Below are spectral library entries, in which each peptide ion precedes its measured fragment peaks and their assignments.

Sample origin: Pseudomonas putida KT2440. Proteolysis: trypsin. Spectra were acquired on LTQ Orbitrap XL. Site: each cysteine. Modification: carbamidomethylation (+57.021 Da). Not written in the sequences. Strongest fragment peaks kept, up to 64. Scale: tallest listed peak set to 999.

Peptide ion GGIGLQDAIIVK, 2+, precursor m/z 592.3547
84.081	30	K-NH3 immonium
86.097	999	L/I immonium
110.072	29	?
120.080	30	?
129.102	77	y1-H2O
130.086	15	y1-NH3
136.076	50	?
143.117	94	internal GI-CO
147.112	129	y1
171.112	37	internal GI
200.139	50	a3
225.098	130	?
228.133	64	b3
246.180	82	y2
257.161	13	a4
285.155	150	b4
296.135	37	?
353.158	14	?
359.265	87	y3
370.245	95	?
452.221	15	?
658.409	112	y6
769.446	49	y7-NH3
786.469	203	y7
899.549	49	y8
956.573	285	y9
Conf.: near certain, 99%

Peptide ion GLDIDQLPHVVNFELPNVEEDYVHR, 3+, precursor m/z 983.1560
212.102	127	internal PN
286.140	173	b3
312.177	26	y2
574.308	102	y4
629.294	556	y10^2
685.836	58	y11^2
689.335	25	y5
818.384	102	y6
823.416	58	?
936.495	86	?
947.416	284	y7
1046.483	99	y8
1088.560	24	b10
1097.042	54	y18^2
1097.541	91	y18^2 iso1
1160.523	91	y9
1187.642	50	b11
1257.582	999	y10
1370.662	52	y11
1577.778	161	b14
1578.804	108	?
1690.878	229	b15
Conf.: near certain, 99%

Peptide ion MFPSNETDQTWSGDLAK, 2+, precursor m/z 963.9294
147.112	61	y1
185.092	61	internal PS
206.098	61	?
218.149	67	y2
251.120	491	a2
279.114	75	b2
299.134	64	internal PSN
331.233	68	y3
428.177	171	internal PSNE
503.279	61	y5
590.313	265	y6
644.245	64	internal PSNETD
776.392	132	y7
815.871	149	y15-H2O^2
816.359	213	y15-NH3^2
824.872	999	y15^2
877.443	170	y8
1005.500	105	y9
1120.523	132	y10
1221.566	319	y11
1350.617	65	y12
1464.653	104	y13
1551.675	106	y14
1648.741	261	y15
Conf.: near certain, 99%